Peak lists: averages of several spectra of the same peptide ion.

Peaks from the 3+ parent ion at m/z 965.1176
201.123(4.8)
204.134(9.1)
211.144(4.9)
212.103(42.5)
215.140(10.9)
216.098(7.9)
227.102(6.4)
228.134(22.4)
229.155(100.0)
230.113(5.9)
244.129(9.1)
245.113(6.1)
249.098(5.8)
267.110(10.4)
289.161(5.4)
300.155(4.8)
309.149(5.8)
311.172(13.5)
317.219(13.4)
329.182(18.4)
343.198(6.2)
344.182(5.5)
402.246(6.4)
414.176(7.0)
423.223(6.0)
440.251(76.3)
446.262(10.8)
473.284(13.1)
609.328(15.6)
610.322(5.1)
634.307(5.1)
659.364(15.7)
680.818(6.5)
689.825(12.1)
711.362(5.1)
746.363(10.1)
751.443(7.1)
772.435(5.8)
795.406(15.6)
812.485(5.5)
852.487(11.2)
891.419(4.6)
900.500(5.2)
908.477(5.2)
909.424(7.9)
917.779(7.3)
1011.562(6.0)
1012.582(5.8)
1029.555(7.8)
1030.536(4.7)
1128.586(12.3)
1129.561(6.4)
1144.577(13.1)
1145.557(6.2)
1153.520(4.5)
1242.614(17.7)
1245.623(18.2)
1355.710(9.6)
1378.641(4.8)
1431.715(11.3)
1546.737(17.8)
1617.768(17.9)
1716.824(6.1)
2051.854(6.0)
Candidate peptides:
1) INTLESAISNSC(gsh)INYGLWYELGK	almost certain, 99%
Formula: C126H193N31O43S2
Intensity explained: 25%
Backbone bonds with an ion: 12 of 22
Annotated peaks: {"y2": 204.134, "b2": 228.134, "int(ELG)": 300.155, "b3-H2O": 311.172, "y3": 317.219, "b3": 329.182, "int(TLE)": 344.182, "y4": 446.262, "y5": 609.328, "y5 isotope": 610.322, "b7-H2O": 711.362, "y6": 795.406, "y7": 908.477, "y9": 1128.586, "y18-NH3^2+": 1153.520, "y10": 1242.614, "y11": 1355.710, "y15": 2051.854}

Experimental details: Sample: Escherichia coli. The spectra were recorded with HCD fragmentation.